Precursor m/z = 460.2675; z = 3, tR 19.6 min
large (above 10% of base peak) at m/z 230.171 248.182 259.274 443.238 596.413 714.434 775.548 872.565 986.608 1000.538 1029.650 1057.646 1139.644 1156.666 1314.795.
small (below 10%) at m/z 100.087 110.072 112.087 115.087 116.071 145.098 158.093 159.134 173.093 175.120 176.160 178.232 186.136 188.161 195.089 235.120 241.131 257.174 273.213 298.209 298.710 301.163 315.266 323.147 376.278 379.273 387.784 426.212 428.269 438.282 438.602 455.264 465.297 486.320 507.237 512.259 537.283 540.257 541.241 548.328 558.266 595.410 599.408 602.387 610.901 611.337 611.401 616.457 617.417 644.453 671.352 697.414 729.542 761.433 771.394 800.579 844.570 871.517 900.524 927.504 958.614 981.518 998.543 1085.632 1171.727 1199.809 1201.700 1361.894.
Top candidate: (tmt)-GK(tmt)LN(deam)GGAM(ox)R
Probability correct: 99%
Calculated mass: 1377.7804 Da | Backbone bonds with an ion: 7 of 8 | Organism: Bacillus subtilis | Observed mass: 1377.781 Da | Residues whose order the peaks leave open: G1-K2
Assignments:
  112.087 imm R-17
  158.093 y1-17
  175.120 y1
  230.171 whole tag
  379.273 b3^2+
  428.269 b4-17^2+
  443.238 y5-64
  465.297 b5^2+
  507.237 y5
  558.266 y6-64
  616.457 a2
  644.453 b2
  671.352 y7-64
  729.542 a3
  844.570 a4
  872.565 b4
  958.614 a6
  986.608 b6
  1029.650 a7
  1057.646 b7

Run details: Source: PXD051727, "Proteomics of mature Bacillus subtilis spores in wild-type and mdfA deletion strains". Sample species: Bacillus subtilis PY79. Protein digestion was performed with trypsin. The instrument in this experiment was Orbitrap Fusion.